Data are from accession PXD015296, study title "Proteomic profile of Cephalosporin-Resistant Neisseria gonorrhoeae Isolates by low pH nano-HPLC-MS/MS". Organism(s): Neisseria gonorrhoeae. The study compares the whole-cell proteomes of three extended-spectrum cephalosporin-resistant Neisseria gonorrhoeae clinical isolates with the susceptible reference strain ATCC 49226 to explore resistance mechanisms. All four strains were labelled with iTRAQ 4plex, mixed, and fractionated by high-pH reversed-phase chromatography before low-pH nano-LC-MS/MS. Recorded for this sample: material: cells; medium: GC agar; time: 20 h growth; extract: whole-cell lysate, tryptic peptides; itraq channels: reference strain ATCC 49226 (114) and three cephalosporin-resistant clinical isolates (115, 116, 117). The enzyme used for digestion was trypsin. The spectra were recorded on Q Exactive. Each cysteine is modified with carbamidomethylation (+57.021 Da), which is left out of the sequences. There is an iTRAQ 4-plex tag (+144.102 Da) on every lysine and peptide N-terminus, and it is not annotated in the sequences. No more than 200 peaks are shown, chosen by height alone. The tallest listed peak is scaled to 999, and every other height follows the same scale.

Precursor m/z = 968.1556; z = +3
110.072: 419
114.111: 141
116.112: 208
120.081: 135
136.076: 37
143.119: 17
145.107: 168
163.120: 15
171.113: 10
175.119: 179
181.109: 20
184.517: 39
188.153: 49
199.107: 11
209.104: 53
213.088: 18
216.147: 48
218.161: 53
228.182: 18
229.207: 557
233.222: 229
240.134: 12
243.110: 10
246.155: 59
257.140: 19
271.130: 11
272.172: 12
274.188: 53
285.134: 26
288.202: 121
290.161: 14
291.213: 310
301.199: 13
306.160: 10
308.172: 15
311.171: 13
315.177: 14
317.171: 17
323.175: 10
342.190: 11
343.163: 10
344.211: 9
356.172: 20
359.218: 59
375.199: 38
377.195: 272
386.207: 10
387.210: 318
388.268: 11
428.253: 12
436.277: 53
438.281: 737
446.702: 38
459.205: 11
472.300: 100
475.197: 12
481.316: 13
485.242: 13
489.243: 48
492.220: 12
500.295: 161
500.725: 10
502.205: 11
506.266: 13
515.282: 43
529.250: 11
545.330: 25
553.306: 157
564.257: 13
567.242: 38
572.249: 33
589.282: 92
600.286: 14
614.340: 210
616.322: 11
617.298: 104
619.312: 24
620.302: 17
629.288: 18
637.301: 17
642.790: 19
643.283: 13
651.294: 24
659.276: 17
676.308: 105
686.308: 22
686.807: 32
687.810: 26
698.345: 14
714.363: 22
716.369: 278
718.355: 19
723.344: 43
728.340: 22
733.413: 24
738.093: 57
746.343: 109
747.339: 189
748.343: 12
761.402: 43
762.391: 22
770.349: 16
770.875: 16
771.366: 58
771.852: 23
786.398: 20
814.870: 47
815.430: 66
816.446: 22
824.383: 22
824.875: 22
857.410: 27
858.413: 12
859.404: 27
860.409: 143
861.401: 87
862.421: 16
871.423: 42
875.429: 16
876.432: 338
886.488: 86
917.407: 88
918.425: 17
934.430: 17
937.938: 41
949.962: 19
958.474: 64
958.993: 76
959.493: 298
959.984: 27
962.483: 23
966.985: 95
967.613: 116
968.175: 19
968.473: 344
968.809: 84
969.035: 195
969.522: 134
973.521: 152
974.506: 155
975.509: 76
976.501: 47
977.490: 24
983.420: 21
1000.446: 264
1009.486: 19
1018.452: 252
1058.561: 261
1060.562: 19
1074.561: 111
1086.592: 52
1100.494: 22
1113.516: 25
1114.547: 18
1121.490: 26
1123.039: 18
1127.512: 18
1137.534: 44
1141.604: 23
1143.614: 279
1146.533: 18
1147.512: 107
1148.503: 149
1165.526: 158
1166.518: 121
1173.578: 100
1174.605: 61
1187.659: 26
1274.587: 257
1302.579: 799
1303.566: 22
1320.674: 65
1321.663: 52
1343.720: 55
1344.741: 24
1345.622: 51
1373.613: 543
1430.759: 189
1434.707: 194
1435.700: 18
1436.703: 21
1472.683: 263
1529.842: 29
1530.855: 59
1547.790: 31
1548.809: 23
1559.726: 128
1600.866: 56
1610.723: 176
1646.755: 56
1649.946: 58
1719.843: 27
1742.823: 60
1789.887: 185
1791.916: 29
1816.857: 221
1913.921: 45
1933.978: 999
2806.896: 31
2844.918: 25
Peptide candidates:
1. TENQENGTFHAVSSLGLSAVYDFK - 0.99
Chemical formula: C123[13C]6H196N32[15N]2O42; Calculated mass: 2901.4388 Da; Cleavages seen: 22 of 23; Neutral mass: 2901.445 Da; Order taken from the database: N6-G7
Annotated peaks:
* 110.072 = imm. H
* 114.111 = reporter
* 116.112 = reporter
* 120.081 = imm. F
* 136.076 = imm. Y
* 143.119 = internal AV-CO
* 145.107 = intact tag
* 171.113 = internal AV
* 181.109 = internal HA-CO
* 209.104 = internal HA
* 218.161 = a1
* 243.110 = internal NQ
* 246.155 = b1
* 257.140 = internal FH-CO
* 274.188 = y1-NH3
* 285.134 = internal FH
* 291.213 = y1
* 308.172 = internal HAV
* 356.172 = internal FHA
* 375.199 = b2
* 438.281 = y2
* 489.243 = b3
* 553.306 = y3
* 617.298 = b4
* 642.790 = b10-H2O²⁺
* 643.283 = b10-NH3²⁺
* 716.369 = y4
* 728.340 = b5-H2O
* 746.343 = b5
* 771.366 = b13-H2O²⁺
* 771.852 = b13-NH3²⁺
* 814.870 = b14-H2O²⁺
* 815.430 = y5
* 871.423 = b15-H2O²⁺
* 886.488 = y6
* 917.407 = b7
* 962.483 = precursor-NH3³⁺
* 973.521 = y7
* 1000.446 = b8-H2O
* 1018.452 = b8
* 1086.592 = y8
* 1143.614 = y9
* 1147.512 = b9-H2O
* 1148.503 = b9-NH3
* 1165.526 = b9
* 1274.587 = a10
* 1302.579 = b10
* 1343.720 = y11
* 1345.622 = a11
* 1373.613 = b11
* 1430.759 = y12
* 1472.683 = b12
* 1529.842 = y13
* 1559.726 = b13
* 1600.866 = y14
* 1646.755 = b14
* 1742.823 = b15-NH3
* 1816.857 = b16
Probably mixed in: AGNLNFDVVIASPDAMR (2+, m/z 967.50): y1 175.119, y2 306.160, y3 377.195, b3 387.210, y4 492.220, b4 500.295, b5 614.340, y6 676.308, y7 747.339, b6 761.402, b7 876.432, y9 959.493, y10 1058.561, b9 1074.561, y13 1434.707, y14 1547.790